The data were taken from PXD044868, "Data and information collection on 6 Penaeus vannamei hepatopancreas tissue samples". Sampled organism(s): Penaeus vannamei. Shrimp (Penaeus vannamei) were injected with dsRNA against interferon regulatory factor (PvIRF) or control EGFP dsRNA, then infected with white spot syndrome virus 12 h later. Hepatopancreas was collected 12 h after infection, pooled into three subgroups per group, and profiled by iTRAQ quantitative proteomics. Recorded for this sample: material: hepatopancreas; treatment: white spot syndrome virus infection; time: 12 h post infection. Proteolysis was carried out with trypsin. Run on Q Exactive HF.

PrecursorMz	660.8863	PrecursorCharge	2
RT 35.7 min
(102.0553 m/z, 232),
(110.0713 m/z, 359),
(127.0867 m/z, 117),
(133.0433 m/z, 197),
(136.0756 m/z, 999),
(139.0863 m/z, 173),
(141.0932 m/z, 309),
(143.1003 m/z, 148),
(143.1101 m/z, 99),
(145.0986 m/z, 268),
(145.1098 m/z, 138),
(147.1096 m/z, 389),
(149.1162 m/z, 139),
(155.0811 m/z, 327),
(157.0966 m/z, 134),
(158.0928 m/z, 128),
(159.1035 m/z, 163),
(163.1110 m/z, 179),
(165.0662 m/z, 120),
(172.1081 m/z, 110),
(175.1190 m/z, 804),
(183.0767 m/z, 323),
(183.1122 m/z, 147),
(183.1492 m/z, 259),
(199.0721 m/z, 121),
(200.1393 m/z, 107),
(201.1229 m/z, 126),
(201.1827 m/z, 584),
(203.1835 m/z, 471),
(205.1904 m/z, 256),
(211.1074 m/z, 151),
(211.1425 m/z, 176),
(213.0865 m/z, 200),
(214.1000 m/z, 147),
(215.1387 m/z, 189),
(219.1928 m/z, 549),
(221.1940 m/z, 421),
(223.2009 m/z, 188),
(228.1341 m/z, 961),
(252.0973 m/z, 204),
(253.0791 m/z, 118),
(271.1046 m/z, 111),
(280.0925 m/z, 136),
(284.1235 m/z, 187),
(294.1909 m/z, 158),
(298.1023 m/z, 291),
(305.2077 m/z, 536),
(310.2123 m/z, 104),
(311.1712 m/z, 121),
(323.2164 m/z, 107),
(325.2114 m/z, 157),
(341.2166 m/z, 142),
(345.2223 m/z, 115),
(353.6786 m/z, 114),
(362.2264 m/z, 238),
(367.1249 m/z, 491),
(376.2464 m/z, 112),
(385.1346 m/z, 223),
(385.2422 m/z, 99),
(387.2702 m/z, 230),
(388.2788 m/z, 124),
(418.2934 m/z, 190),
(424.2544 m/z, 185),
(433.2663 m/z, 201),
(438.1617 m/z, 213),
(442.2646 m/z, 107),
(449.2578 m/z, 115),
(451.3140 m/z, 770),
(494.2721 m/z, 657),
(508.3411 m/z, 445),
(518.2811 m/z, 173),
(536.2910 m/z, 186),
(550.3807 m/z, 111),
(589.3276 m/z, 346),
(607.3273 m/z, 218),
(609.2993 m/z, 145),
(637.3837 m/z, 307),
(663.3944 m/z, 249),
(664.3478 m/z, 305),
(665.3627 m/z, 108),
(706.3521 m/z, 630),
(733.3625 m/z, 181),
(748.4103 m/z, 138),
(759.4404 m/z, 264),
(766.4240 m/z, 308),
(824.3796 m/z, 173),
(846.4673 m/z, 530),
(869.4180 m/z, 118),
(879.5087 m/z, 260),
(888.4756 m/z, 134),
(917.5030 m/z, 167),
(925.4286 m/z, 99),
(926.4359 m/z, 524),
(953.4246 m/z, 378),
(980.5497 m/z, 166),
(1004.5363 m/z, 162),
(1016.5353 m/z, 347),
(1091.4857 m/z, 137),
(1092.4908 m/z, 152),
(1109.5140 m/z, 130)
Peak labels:
| m/z | ion |
|---|---|
| 451.3140 | y1 |
| 508.3411 | y2 |
| 637.3837 | y3 |
| 766.4240 | y4 |
| 879.5087 | y5 |
| 980.5497 | y6 |
| 228.1341 | b2 |
| 341.2166 | b3 |
| 442.2646 | b4 |
| 748.4103 | y4-H2O |
| 211.1074 | b2-NH3 |
| 424.2544 | b4-H2O |
| 200.1393 | a2 |
| 102.0553 | imm E |
ID: LNLTLEEGK[+304.2054] (99%)
PTMs: an iTRAQ 8-plex tag on K9 | Chemical formula: C51[13C]7H101N14[15N]O19 | Precursor mass error: -1.7 ppm | Share of listed intensity explained: 17% | Bond coverage: 7 of 8 | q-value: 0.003 | Stretches of unproven order: L1-N2